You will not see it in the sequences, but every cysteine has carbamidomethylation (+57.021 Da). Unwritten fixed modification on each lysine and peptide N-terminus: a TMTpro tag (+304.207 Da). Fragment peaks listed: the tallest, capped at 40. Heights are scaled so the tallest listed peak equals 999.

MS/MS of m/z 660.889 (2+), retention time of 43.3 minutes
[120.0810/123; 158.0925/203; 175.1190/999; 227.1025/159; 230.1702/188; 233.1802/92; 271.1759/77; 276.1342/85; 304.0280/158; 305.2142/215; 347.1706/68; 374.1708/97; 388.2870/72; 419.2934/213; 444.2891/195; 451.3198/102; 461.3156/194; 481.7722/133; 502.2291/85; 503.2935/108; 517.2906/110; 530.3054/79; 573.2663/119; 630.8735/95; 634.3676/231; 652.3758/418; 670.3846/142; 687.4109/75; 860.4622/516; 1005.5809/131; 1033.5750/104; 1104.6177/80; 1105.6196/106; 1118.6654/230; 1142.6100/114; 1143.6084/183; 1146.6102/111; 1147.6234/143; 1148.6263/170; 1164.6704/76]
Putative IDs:
#1 RPEFQALR (confidence 0.99)
Mods: only the fixed ones
Theoretical neutral mass: 1319.7635 Da
Explained intensity: 63%
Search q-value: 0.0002
Residues the ladder does not order: P2-E3, F4-Q5
Assignments:
120.0810 Imm-F
158.0925 y1-NH3
175.1190 y1
227.1025 PE internal
271.1759 y2-NH3
276.1342 FQ internal
305.2142 cleaved tag
347.1706 FQA internal
374.1708 PEF internal
461.3156 b1
481.7722 b5++
502.2291 PEFQ internal
517.2906 b6++
573.2663 PEFQA internal
634.3676 y5
652.3758 precursor-NH3++
670.3846 b3-NH3
687.4109 b3
860.4622 y7
1005.5809 a6
1033.5750 b6

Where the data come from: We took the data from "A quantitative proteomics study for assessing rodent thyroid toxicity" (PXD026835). Sample species: Rattus norvegicus. Male Wistar rats were fed the direct thyroid toxicant propylthiouracil or the indirect toxicant phenytoin at two doses for 2 or 4 weeks, or 4 weeks plus 2 weeks recovery, with vehicle-diet controls, to study thyroid toxicity by multi-omics. Liver and thyroid proteomes were measured in TMTpro 16-plex mixes, each combining treatment groups, controls and a pooled reference. The runs here are the two fractions of one liver TMT mix. Sample conditions: strain: Wistar (RjHan:WI), male; material: liver; fraction: 2. The enzyme used for digestion was trypsin. Fragmentation was carried out by HCD, with Q Exactive HF as the instrument.